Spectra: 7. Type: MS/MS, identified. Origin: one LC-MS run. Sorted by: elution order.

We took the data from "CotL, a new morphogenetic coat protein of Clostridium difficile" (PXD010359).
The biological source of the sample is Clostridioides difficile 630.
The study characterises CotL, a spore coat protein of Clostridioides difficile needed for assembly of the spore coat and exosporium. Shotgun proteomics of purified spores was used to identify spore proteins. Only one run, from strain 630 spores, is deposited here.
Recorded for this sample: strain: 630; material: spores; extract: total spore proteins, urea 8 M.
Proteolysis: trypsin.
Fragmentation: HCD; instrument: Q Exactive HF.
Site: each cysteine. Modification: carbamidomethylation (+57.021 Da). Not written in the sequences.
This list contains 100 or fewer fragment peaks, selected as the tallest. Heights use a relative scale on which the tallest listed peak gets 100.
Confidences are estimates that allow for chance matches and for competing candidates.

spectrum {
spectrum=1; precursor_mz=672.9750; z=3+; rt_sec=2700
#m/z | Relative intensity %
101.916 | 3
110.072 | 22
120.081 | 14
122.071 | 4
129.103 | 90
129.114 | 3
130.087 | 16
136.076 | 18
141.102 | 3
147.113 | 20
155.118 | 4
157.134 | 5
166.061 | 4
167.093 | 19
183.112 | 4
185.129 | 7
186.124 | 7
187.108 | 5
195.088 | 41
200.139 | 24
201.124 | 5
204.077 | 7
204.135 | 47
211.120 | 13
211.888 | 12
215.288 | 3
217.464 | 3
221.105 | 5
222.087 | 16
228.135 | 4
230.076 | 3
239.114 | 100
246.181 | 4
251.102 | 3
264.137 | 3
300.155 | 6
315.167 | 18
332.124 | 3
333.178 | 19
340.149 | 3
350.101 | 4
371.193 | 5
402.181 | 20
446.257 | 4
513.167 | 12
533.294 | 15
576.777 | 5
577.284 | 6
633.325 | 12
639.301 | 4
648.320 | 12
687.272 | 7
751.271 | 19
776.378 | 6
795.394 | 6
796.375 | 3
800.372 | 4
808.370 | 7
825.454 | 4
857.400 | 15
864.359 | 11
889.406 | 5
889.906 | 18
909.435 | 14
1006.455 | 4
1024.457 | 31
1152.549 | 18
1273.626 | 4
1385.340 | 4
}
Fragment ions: 147.113 = y1 +K | 204.135 = y2 +G | 333.178 = y3 +E | 167.093 = y3^2 | 446.257 = y4 +L | 533.294 = y5 +S | 648.320 = y6 +D | 795.394 = y7 +F | 909.435 = y8 +N | 1024.457 = y9 +D | 1152.549 = y10 +K | 576.777 = y10^2 | 633.325 = y11^2 +I | 889.406 = y15^2 | 239.114 = b2 +TH | 402.181 = b3 +Y | 751.271 = b6 +SM(ox)D | 864.359 = b7 +I | 129.103 = y1-H2O | 130.087 = y1-NH3 | 186.124 = y2-H2O | 187.108 = y2-NH3 | 315.167 = y3-H2O | 1006.455 = y9-H2O | 857.400 = y15-CH4SO^2 | 221.105 = b2-H2O | 687.272 = b6-CH4SO | 211.120 = a2 | 183.112 = SL-H2O internal | 201.124 = SL internal | 230.076 = DN internal | 251.102 = YS internal | 300.155 = LEG internal | 350.101 = SM(ox)D internal | 513.167 = YSM(ox)D internal | 110.072 = immonium H | 120.081 = immonium F | 136.076 = immonium Y | 577.284 = y10^2 iso1 | 889.906 = y15^2 iso1
Best hit: THYSM(ox)DIKDNFDSLEGK with an M+1 precursor, probability 99%

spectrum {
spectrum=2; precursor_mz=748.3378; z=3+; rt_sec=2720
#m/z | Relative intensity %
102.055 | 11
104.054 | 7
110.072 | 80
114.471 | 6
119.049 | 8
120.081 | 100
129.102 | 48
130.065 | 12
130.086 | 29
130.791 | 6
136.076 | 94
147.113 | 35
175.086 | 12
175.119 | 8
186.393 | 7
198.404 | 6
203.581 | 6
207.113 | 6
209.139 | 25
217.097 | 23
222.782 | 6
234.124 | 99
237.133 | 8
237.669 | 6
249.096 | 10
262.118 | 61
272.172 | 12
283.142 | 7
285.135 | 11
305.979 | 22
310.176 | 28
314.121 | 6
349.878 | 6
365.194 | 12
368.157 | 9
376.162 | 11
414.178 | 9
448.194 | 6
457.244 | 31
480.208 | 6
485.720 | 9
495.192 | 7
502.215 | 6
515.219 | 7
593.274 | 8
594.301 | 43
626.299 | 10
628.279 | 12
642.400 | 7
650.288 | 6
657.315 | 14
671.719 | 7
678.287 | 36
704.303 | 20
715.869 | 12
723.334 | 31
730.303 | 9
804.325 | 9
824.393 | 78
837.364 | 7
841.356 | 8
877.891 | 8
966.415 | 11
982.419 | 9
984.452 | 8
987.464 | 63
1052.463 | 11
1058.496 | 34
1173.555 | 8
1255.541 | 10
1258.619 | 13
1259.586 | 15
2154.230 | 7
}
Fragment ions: 147.113 = y1 +K | 310.176 = y2 +Y | 457.244 = y3 +F | 594.301 = y4 +H | 723.334 = y5 +E | 824.393 = y6 +T | 987.464 = y7 +Y | 1058.496 = y8 +A | 1259.586 = y10 +SN | 262.118 = b2 +NF | 376.162 = b3 +N | 626.299 = b5 +LH | 1255.541 = b11 | 628.279 = b11^2 | 129.102 = y1-H2O | 130.086 = y1-NH3 | 485.720 = y7-NH3^2 | 982.419 = y16-NH3^2 | 837.364 = b7-NH3 | 966.415 = b8-NH3 | 1052.463 = b9-H2O | 234.124 = a2 | 285.135 = HF internal | 365.194 = NLH internal | 368.157 = TEH internal | 414.178 = EHF internal | 448.194 = HFY internal | 495.192 = HNNE internal | 102.055 = immonium E | 110.072 = immonium H | 120.081 = immonium F | 136.076 = immonium Y
Best hit: NFNLHNNESNAYTEHFYK with an M+1 precursor, probability 99%

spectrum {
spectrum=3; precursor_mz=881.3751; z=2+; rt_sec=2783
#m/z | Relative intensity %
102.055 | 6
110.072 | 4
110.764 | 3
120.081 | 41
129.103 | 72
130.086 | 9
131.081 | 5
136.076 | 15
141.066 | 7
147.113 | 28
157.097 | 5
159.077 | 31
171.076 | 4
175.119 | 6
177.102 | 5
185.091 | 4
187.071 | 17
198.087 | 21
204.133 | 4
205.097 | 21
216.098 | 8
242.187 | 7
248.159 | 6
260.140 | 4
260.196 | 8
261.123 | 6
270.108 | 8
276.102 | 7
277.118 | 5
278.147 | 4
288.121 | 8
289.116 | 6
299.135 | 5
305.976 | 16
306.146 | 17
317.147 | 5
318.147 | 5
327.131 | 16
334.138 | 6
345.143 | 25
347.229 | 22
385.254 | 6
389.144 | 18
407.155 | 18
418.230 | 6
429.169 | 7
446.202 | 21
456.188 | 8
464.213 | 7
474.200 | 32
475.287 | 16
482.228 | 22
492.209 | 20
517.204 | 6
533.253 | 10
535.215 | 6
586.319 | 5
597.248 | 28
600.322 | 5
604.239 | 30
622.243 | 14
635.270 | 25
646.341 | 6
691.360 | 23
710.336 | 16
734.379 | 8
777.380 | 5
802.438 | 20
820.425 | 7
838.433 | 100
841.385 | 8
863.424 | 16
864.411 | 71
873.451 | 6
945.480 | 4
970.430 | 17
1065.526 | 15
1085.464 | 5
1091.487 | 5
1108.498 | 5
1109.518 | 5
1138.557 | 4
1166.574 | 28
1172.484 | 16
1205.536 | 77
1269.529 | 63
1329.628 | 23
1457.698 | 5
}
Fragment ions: 147.113 = y1 +K | 248.159 = y2 +T | 482.228 = y4 +SM(ox) | 597.248 = y5 +D | 710.336 = y6 +I | 841.385 = y7 +M | 970.430 = y8 +E | 1085.464 = y9 +D | 1172.484 = y10 +S | 1269.529 = y11 +P | 635.270 = y11^2 | 205.097 = b2 +FG | 306.146 = b3 +T | 492.209 = b5 +GE | 129.103 = y1-H2O | 130.086 = y1-NH3 | 418.230 = y4-CH4SO | 464.213 = y4-H2O | 533.253 = y5-CH4SO | 646.341 = y6-CH4SO | 777.380 = y7-CH4SO | 1205.536 = y11-CH4SO | 474.200 = b5-H2O | 177.102 = a2 | 278.147 = a3 | 198.087 = GTG-H2O internal | 216.098 = GTG internal | 270.108 = TGE-H2O internal | 288.121 = TGE internal | 345.143 = GTGE internal | 102.055 = immonium E | 120.081 = immonium F
Best hit: FGTGEPSDEMIDSM(ox)TK with an M+1 precursor, probability 99%

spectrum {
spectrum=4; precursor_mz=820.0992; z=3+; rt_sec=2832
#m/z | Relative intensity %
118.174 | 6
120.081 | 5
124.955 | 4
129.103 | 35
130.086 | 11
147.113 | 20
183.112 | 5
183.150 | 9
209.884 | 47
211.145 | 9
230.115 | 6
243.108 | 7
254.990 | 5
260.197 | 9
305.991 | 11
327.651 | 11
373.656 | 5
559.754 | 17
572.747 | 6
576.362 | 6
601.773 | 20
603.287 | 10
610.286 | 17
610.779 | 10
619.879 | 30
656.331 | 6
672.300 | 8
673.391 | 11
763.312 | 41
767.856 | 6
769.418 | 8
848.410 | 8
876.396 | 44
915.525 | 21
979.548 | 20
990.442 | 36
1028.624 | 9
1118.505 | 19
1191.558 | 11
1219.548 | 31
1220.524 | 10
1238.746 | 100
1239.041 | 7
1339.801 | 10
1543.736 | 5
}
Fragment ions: 147.113 = y1 +K | 260.197 = y2 +I | 673.391 = y6 | 915.525 = y8 +NK | 1028.624 = y9 +I | 1238.746 = y11 +PI | 619.879 = y11^2 | 1339.801 = y12 +T | 603.287 = b6 | 763.312 = b7 +C | 876.396 = b8 +I | 990.442 = b9 +N | 1118.505 = b10 +Q | 559.754 = b10^2 | 1219.548 = b11 +T | 610.286 = b11^2 | 129.103 = y1-H2O | 130.086 = y1-NH3 | 243.108 = b5-NH3^2 | 601.773 = b11-NH3^2 | 848.410 = a8 | 1191.558 = a11 | 183.150 = PI-CO internal | 211.145 = PI internal | 230.115 = QT internal
Best hit: RSNSGTCINQTPIINKGDQIIK with an M+1 precursor, probability 99%

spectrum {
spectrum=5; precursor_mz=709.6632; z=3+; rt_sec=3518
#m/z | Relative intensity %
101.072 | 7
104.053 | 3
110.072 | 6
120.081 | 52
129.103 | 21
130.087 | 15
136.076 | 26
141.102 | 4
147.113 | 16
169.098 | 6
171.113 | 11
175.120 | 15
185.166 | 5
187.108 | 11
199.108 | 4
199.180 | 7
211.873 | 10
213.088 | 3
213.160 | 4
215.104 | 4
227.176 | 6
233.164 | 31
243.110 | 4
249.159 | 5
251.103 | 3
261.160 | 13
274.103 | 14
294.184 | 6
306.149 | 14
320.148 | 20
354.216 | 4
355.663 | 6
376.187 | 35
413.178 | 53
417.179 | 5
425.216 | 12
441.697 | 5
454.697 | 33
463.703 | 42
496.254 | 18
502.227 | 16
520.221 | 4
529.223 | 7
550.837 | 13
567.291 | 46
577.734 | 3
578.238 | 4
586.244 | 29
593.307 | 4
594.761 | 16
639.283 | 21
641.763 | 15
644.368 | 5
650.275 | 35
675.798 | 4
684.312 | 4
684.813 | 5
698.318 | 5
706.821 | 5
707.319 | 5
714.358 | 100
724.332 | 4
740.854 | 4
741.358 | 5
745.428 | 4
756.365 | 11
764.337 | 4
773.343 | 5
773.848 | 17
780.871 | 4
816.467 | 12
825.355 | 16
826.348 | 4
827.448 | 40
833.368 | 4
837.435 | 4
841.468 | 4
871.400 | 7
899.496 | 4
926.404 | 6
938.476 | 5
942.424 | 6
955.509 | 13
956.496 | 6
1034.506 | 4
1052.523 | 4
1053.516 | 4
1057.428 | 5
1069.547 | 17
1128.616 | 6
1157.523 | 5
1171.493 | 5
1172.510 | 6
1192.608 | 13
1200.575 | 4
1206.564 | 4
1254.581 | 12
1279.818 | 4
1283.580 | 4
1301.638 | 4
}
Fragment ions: 175.120 = y1 +R | 425.216 = y3 +YS | 496.254 = y4 +A | 567.291 = y5 +A | 714.358 = y6 +F | 827.448 = y7 +L | 955.509 = y8 +Q | 1069.547 = y9 +N | 1200.575 = y10 +M | 1301.638 = y11 +T | 502.227 = b4 | 639.283 = b5 +H | 320.148 = b5^2 | 355.663 = b6^2 +A | 825.355 = b7 +D | 413.178 = b7^2 | 926.404 = b8 +T | 463.703 = b8^2 | 1057.428 = b9 +M | 529.223 = b9^2 | 1171.493 = b10 +N | 586.244 = b10^2 | 650.275 = b11^2 +Q | 706.821 = b12^2 +L | 938.476 = y8-NH3 | 1052.523 = y9-NH3 | 454.697 = b8-H2O^2 | 520.221 = b9-H2O^2 | 577.734 = b10-NH3^2 | 641.763 = b11-NH3^2 | 233.164 = LF-CO internal | 243.110 = NQ internal | 251.103 = YS internal | 261.160 = LF internal | 306.149 = AAY internal | 101.072 = immonium Q | 104.053 = immonium M | 110.072 = immonium H | 120.081 = immonium F | 136.076 = immonium Y | 578.238 = b10-NH3^2 iso1 | 707.319 = b12^2 iso1
Best hit: TREDHADTMNQLFAAYSR with an M+1 precursor, probability 99%

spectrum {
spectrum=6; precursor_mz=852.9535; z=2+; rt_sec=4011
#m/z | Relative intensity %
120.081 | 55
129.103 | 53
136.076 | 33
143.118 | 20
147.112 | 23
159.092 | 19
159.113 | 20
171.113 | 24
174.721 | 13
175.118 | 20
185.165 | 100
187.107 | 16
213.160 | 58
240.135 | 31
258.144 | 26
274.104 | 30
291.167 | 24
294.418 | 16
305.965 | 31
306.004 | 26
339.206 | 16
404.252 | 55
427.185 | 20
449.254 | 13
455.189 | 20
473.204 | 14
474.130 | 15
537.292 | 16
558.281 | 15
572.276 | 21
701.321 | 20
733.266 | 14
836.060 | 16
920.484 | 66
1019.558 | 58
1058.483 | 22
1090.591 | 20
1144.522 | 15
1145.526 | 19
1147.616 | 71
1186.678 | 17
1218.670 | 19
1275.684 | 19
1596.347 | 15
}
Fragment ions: 147.112 = y1 +K | 291.167 = y3 +SG | 404.252 = y4 +L | 920.484 = y9 | 1019.558 = y10 +V | 1090.591 = y11 +A | 1147.616 = y12 +G | 1218.670 = y13 +A | 1275.684 = y14 +G | 213.160 = b2 +IV | 129.103 = y1-H2O | 187.107 = y2-NH3 | 537.292 = y11-NH3^2 | 185.165 = a2 | 143.118 = AV-CO internal | 171.113 = AV internal | 240.135 = LSG-H2O internal | 258.144 = LSG internal | 274.104 = SEG internal
Best hit: IVSEGAGAVCTAAILSGK with an M+1 precursor, probability 99%

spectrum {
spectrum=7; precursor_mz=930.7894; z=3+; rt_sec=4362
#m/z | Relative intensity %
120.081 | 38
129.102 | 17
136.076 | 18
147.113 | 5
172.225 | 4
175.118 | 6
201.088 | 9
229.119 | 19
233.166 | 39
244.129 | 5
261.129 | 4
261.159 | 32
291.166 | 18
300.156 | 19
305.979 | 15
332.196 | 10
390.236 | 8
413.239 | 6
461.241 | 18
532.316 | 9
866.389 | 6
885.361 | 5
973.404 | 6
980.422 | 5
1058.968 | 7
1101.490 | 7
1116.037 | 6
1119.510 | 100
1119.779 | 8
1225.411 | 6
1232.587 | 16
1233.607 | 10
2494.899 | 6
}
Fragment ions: 147.113 = y1 +K | 291.166 = y3 +SG | 390.236 = y4 +V | 1119.510 = y10 | 1232.587 = y11 +I | 1058.968 = y20^2 | 261.159 = b2 +FL | 332.196 = b3 +A | 461.241 = b4 +E | 129.102 = y1-H2O | 244.129 = y5-H2O^2 | 1101.490 = y10-H2O | 233.166 = a2 | 201.088 = AE internal | 229.119 = EV internal | 300.156 = AEV internal | 413.239 = LAEV internal | 120.081 = immonium F
Best hit: FLAEVIGEDANGNNIIPNCKDDVSGK with an M+1 precursor, probability 90%